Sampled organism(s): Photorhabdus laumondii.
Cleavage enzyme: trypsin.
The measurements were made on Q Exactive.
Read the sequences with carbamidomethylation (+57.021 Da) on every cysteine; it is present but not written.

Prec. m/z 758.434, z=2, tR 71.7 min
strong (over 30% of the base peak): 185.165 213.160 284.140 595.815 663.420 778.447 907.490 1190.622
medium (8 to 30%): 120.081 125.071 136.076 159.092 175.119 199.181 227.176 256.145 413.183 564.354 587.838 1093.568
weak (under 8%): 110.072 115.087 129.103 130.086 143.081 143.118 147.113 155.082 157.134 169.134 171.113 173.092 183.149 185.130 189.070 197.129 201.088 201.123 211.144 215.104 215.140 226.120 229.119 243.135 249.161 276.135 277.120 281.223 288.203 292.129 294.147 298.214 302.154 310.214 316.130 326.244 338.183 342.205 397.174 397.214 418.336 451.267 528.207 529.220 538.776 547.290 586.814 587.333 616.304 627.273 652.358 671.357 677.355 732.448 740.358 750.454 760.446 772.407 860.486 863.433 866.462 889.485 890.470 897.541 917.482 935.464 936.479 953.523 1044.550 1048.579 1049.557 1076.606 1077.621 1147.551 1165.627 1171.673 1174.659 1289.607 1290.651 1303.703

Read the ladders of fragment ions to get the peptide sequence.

Given a precursor m/z of 758.434 and a charge of 2+, the neutral mass equals 1514.853 Da.

y ladder as read from the C-terminus, with water plus a proton (19.018) as the base:
y1 175.119: +156.101 = R
y2 338.183: +163.064 = Y
y3 451.267: +113.084 = L/I
y4 564.354: +113.087 = L/I
y5 663.420: +99.066 = V
y6 778.447: +115.027 = possibly D
y7 907.490: +129.043 = E
y8 1093.568: +186.078 = W
y9 1190.622: +97.054 = P
y10 1303.703: +113.081 = L/I
MH+ minus the last y ion: 212.16 = a gap that fits L/I + V (order open)

b series, N-terminal residue first, counted from a proton (1.007):
b2 213.160: +212.153 = a gap that fits L/I + V (order open)
b3 326.244: +113.084 = L/I

The steps fix [212.153 Da]LPWE[115.027 Da]VLLYR, where a mass stands for residues that they leave open. Each L may be isoleucine.

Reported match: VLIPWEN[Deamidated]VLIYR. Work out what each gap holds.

The gap of 212.153 is VL, calculated 212.152.
The gap of 115.027 is N[Deamidated], calculated 115.027.
The peptide's calculated mass is 1514.850 Da.

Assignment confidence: very high, 99%
Annotation:
* 136.076 = Y immonium
* 159.092 = W immonium
* 175.119 = y1
* 183.149 = internal IP-CO
* 185.165 = a2
* 199.181 = internal LI-CO
* 211.144 = internal IP
* 213.160 = b2
* 215.104 = internal N[Deamidated]V
* 227.176 = internal LI
* 256.145 = internal PW-CO
* 284.140 = internal PW
* 316.130 = internal WE
* 326.244 = b3
* 338.183 = y2
* 413.183 = internal PWE
* 451.267 = y3
* 528.207 = internal PWEN[Deamidated]
* 529.220 = internal PWEN[Deamidated] iso1
* 538.776 = y8-NH3^2
* 547.290 = y8^2
* 564.354 = y4
* 586.814 = y9-H2O^2
* 595.815 = y9^2
* 627.273 = internal PWEN[Deamidated]V
* 652.358 = y10^2
* 663.420 = y5
* 740.358 = internal PWEN[Deamidated]VL
* 778.447 = y6
* 889.485 = y7-H2O
* 890.470 = y7-NH3
* 907.490 = y7
* 1048.579 = b9-NH3
* 1093.568 = y8
* 1190.622 = y9
* 1303.703 = y10